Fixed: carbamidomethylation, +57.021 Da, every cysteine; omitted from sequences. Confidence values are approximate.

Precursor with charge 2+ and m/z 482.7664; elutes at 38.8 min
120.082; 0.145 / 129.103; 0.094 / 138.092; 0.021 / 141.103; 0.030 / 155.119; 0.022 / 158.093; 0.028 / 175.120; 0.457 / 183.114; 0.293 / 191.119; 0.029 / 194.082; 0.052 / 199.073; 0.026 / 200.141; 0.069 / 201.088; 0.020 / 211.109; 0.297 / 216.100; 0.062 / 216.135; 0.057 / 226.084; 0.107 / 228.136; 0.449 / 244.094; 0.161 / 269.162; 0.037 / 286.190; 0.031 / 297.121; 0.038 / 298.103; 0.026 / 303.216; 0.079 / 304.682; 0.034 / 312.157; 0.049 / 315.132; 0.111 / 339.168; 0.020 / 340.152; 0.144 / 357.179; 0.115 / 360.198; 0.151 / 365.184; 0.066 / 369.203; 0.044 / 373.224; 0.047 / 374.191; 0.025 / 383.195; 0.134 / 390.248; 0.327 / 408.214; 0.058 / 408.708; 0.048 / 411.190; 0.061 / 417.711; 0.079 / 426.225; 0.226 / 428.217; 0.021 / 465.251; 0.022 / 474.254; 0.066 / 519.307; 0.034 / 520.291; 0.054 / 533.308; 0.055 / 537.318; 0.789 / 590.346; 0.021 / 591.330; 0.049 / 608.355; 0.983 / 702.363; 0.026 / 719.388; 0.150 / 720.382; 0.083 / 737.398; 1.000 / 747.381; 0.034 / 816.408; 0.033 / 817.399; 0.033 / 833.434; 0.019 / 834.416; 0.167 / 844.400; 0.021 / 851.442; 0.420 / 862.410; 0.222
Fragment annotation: y1 at 175.120, y2 at 303.216, y3 at 390.248, y4 at 537.318, y4++ at 269.162, y5 at 608.355, y5++ at 304.682, y6 at 737.398, y6++ at 369.203, y7 at 851.442, y7++ at 426.225, b2 at 228.136, b3 at 357.179, b4 at 428.217, y1-NH3 at 158.093, y2-NH3 at 286.190, y3-NH3 at 373.224, y4-H2O at 519.307, y4-NH3 at 520.291, y5-H2O at 590.346, y5-NH3 at 591.330, y6-H2O at 719.388, y6-H2O++ at 360.198, y7-H2O at 833.434, y7-NH3 at 834.416, y7-NH3++ at 417.711, b2-NH3 at 211.109, b3-H2O at 339.168, b3-NH3 at 340.152, b4-NH3 at 411.190, a2 at 200.141, parent-NH3++ at 474.254, int EA at 201.088, int NE-CO at 216.100, int SK at 216.135, int NE-H2O at 226.084, int NE at 244.094, int NEA-H2O at 297.121, int NEA at 315.132, imm(F) at 120.082
Peptide: LNEAFSKR (0.99)
Mods: none; Chemical formula: C42H69N13O13; Bonds covered: 7 of 7; Protein: Calpain-8 (CAPN8, A6NHC0); Measured neutral mass: 963.518 Da; Order taken from the database: none

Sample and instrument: The sample comes from Homo sapiens. Ion dissociation was performed by HCD.